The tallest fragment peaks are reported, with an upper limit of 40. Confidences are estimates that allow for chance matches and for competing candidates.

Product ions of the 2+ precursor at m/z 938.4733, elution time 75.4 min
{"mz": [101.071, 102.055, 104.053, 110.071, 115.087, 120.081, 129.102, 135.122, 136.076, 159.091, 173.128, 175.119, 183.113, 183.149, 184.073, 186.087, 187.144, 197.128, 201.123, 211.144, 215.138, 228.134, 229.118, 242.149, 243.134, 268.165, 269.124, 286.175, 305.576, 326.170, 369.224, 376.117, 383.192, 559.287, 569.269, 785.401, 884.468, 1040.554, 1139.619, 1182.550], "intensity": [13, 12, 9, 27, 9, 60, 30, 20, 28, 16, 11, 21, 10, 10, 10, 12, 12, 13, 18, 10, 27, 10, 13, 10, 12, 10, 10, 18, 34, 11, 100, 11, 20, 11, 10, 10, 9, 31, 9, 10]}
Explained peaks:
  175.119 y1 +R
  369.224 y3 +PP
  785.401 y7
  884.468 y8 +V
  1040.554 y10 +GV
  1139.619 y11 +V
  376.117 b3 +EMD
  102.055 a1
  326.170 internal LDP
  104.053 immonium M
  120.081 immonium F
Best candidate: EMDLTFVGVVGMLDPPR
Confidence: probable
PTMs: none
Calculated monoisotopic mass: 1874.9270 Da
Matched intensity: 39%
Bond coverage: 7 of 16
Specificity: one end was not made by the enzyme

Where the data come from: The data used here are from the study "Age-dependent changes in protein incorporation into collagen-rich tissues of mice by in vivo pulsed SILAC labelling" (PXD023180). Sample: Mus musculus. The enzyme used for digestion was trypsin. Dissociation method: HCD.